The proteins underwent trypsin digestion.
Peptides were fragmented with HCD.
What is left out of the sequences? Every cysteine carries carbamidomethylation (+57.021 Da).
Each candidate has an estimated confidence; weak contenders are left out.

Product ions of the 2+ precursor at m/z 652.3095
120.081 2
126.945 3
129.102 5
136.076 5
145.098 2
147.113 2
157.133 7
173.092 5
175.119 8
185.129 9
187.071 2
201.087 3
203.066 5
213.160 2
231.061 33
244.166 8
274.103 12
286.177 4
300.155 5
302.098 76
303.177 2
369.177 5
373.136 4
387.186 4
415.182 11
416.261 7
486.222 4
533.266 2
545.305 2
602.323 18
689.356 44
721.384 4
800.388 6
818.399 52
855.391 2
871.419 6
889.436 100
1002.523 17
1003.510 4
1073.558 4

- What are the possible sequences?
  DDALAESGELQR
Posterior probability: 0.99

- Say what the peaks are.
  157.133 is internal AL-CO, 173.092 is internal AE-CO, 175.119 is y1, 185.129 is internal AL, 187.071 is internal DA, 201.087 is internal AE, 203.066 is a2, 231.061 is b2, 274.103 is a3, 300.155 is internal DAL, 302.098 is b3, 303.177 is y2, 387.186 is a4, 415.182 is b4, 416.261 is y3, 486.222 is b5, 545.305 is y4, 602.323 is y5, 689.356 is y6, 800.388 is y7-H2O, 818.399 is y7, 871.419 is y8-H2O, 889.436 is y8, 1002.523 is y9, 1073.558 is y10

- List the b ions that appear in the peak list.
  b2, b3, b4 and b5.

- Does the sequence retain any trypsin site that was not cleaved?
  No missed sites.